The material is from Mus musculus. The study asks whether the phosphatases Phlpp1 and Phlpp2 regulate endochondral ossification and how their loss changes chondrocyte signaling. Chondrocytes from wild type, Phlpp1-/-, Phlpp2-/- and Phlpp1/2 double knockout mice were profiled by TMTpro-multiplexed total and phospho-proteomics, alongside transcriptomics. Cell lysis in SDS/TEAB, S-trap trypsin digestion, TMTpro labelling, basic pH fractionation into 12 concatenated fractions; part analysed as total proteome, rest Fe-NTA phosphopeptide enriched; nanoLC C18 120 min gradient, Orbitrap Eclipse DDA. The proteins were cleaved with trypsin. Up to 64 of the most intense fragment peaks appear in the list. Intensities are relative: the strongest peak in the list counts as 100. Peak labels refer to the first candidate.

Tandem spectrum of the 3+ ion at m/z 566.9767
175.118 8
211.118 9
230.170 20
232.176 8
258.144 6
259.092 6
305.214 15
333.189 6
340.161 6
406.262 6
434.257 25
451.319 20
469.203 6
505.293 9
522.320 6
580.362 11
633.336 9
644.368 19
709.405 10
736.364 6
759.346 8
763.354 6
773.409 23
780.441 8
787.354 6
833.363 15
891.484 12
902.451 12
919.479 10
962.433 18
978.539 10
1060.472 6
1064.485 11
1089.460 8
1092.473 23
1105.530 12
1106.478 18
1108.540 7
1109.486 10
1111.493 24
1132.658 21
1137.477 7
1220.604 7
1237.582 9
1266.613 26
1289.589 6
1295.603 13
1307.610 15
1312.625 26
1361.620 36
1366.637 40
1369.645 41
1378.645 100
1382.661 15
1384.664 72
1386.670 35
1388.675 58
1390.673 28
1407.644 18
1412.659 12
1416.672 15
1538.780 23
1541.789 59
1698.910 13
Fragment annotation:
| m/z | ion |
|---|---|
| 451.319 | y1+ +K(tmtpro) |
| 580.362 | y2+ +E |
| 709.405 | y3+ +E |
| 780.441 | y4+ +A |
| 633.336 | y8++ |
| 434.257 | b1+ +(tmtpro)-E |
| 505.293 | b2+ +A |
| 919.479 | b5+ +REE |
| 644.368 | b3-NH3+ |
| 773.409 | b4-NH3+ |
| 902.451 | b5-NH3+ |
| 406.262 | a1+ |
| 891.484 | a5+ |
| 1698.910 | prec+ |
| 305.214 | cleaved tag |
Putative peptide: (tmtpro)-EAREEAEEK(tmtpro) (prob. 0.99)
Mods: a TMTpro tag on the N-terminus and a TMTpro tag on K9; Elemental formula: C59[13C]14H121N15[15N]4O26; Error: +0.1 ppm; Share of listed intensity explained: 18%; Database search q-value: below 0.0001; Protein's organism: Mus musculus; Observed mass: 1697.908 Da; Residues whose order the peaks leave open: R3-E5